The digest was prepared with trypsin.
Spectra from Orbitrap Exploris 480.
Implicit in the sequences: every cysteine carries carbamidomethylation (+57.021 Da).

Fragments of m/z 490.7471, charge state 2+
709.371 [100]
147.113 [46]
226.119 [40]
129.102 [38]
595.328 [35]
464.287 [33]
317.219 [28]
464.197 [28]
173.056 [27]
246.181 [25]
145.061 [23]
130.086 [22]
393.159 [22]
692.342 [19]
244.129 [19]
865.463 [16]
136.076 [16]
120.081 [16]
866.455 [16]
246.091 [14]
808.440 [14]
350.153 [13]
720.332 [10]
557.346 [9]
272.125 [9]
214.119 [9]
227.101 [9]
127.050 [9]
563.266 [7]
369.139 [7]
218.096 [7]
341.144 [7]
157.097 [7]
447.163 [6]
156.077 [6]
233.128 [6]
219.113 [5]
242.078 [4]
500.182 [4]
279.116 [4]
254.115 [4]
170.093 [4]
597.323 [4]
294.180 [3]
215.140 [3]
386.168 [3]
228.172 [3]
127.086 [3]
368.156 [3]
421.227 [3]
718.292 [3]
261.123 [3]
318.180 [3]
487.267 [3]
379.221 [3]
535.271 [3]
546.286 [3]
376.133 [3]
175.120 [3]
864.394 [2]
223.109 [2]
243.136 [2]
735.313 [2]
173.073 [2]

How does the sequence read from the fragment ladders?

From precursor m/z 490.7471 and charge 2+, the neutral mass comes to 979.480 Da.

y ladder, starting at 19.018 for water plus a proton, read from the C-terminus:
y1 147.113: +128.095 = K
y2 246.181: +99.068 = V
y3 317.219: +71.038 = A
y4 464.287: +147.068 = F
y5 595.328: +131.041 = M
y6 709.371: +114.043 = N
y7 808.440: +99.069 = V
y8 865.463: +57.023 = G
MH+ - last y ion: 115.02 = a mass that would fit D

b ladder from the N-terminus, baseline proton = 1.007:
b2 173.056: +172.049 = a gap that may be D + G (this step gives no order)
b3 272.125: +99.069 = V
b4 386.168: +114.043 = N
b ion 735.313: +349.145 = a gap that may be W + Y (this step gives no order)
From the last b ion up to MH+ less water: 227.16 = a gap that may be K + V (this step gives no order)

Putting the steps together: <115.02>GVNMFAVK. This is not a full sequence.

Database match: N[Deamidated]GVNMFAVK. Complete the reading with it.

115.02 = N[Deamidated] (calculated 115.027)
The peptide's calculated mass is 979.480 Da.

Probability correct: 95%
What each peak is: imm(F) 120.081, y1-H2O 129.102, y1-NH3 130.086, a2 145.061, y1 147.113, internal GV 157.097, b2 173.056, internal VN 214.119, internal NM-CO 218.096, internal FA 219.113, y2-H2O 228.172, a3 244.129, internal NM 246.091, y2 246.181, b3-H2O 254.115, b3 272.125, internal MF 279.116, y3 317.219, internal FAV 318.180, internal MFA 350.153, b4-H2O 368.156, b4-NH3 369.139, b4 386.168, internal NMF 393.159, internal NMFA 464.197, y4 464.287, b5-NH3 500.182, y5 595.328, y6-NH3 692.342, y6 709.371, b7-NH3 718.292, b7 735.313, y7 808.440, y8 865.463